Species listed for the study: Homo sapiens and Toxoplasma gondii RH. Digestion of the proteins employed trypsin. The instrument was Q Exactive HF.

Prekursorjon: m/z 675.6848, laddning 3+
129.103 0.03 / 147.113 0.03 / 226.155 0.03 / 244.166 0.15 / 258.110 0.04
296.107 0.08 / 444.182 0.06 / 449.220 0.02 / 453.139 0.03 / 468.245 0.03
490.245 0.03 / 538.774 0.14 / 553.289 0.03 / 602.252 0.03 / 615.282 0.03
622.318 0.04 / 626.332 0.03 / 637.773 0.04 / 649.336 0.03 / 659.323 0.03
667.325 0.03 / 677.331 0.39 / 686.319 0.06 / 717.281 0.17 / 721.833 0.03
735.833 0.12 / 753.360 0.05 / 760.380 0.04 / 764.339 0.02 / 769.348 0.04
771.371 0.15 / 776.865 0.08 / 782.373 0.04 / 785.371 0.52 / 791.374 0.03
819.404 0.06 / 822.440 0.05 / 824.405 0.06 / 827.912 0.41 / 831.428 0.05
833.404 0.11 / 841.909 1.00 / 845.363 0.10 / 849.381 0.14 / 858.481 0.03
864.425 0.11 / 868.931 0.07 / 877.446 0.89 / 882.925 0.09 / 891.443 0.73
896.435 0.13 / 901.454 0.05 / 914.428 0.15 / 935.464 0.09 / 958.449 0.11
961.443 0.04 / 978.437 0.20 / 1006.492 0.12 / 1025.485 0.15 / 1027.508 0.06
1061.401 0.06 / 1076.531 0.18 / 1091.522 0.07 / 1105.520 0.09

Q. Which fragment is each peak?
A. 147.113 [y(1) +K], 244.166 [y(2) +P], 444.182 [b(4)], 602.252 [b(6) +SA], 717.281 [b(7) +D], 637.773 [b(12)^2+], 735.833 [b(14)^2+ +PV], 785.371 [b(15)^2+ +V], 841.909 [b(16)^2+ +L], 891.443 [b(17)^2+ +V], 129.103 [y(1)-H2O], 226.155 [y(2)-H2O], 833.404 [b(16)-NH3^2+], 882.925 [b(17)-NH3^2+]

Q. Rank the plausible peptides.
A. RDGDSADQSEGRPVVLVPK
P(correct): 0.99